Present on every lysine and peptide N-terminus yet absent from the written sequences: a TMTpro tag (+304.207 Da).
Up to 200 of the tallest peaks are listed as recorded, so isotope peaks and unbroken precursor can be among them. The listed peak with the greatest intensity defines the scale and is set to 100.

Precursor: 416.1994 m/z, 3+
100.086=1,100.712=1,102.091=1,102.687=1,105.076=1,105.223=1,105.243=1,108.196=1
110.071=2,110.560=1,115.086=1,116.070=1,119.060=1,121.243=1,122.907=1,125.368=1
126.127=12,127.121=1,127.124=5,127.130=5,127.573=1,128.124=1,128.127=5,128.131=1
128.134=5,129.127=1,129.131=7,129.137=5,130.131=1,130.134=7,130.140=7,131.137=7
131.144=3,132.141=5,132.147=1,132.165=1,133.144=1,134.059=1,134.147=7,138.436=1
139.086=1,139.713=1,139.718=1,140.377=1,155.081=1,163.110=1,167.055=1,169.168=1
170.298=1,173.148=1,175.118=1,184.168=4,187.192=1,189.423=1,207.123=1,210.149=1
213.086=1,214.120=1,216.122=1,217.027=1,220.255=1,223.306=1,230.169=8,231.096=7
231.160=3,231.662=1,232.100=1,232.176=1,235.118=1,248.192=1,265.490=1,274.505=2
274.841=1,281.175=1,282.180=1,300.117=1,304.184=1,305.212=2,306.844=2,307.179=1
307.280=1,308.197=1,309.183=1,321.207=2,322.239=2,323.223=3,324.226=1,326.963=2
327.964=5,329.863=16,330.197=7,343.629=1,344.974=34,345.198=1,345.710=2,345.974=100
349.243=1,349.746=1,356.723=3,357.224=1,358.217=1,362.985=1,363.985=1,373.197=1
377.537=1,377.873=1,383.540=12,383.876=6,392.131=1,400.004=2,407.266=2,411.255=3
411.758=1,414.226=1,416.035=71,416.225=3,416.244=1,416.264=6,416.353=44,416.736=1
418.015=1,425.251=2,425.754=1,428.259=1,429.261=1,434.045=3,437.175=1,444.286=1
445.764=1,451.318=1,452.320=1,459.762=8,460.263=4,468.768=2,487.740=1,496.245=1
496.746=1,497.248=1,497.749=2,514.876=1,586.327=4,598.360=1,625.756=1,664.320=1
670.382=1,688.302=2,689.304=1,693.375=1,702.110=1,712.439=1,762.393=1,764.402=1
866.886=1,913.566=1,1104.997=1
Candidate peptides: {"RPGPHS(ph)PD": "fairly high, 85%", "none of these": "very low, 15%"}
PTMs: phosphorylation on S6
Chemical formula: C44[13C]7H81N14[15N]2O18P
Share of listed intensity explained: 27%
Measured neutral mass: 1245.576 Da
Peptide ends: one end was not made by the enzyme
Order taken from the database: P2-G3, P7-D8
Fragment annotation:
m/z 126.127: tag reporter
m/z 383.540: parent-H3PO4+++
m/z 459.762: b6-H3PO4++
m/z 130.134: tag reporter
m/z 131.137: tag reporter
m/z 130.140: tag reporter
m/z 129.131: tag reporter
m/z 231.096: y2
m/z 134.147: tag reporter
m/z 383.876: parent-H3PO4+++ M+1
m/z 127.130: tag reporter
m/z 132.141: tag reporter
m/z 128.127: tag reporter
m/z 129.137: tag reporter
m/z 128.134: tag reporter
m/z 127.124: tag reporter
m/z 460.263: b6-H3PO4++ M+1
m/z 356.723: b4++
m/z 131.144: tag reporter
m/z 231.160: b1++
m/z 688.302: y7-H3PO4
m/z 425.251: b5++
m/z 110.071: imm. H
m/z 305.212: intact tag
m/z 308.197: b3++
m/z 437.175: y4-H3PO4
m/z 712.439: b4
m/z 357.224: b4++ M+1
m/z 598.360: b3-NH3
m/z 300.117: y3-H3PO4
m/z 425.754: b5++ M+1
m/z 689.304: y7-H3PO4 M+1
m/z 130.131: tag reporter
m/z 132.147: tag reporter
m/z 232.100: y2 M+1
m/z 128.124: tag reporter
m/z 213.086: y2-H2O
m/z 231.662: b1++ M+1
m/z 133.144: tag reporter
m/z 128.131: tag reporter
m/z 129.127: tag reporter
m/z 127.121: tag reporter

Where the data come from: Phosphoproteomics runs (pSer/pThr/pTyr) of TMT-labelled multiplexed samples, acquired in several TMT batches, each fractionated before LC-MS. Sample details: fraction: 7. Digested with trypsin. Fragmentation type: HCD.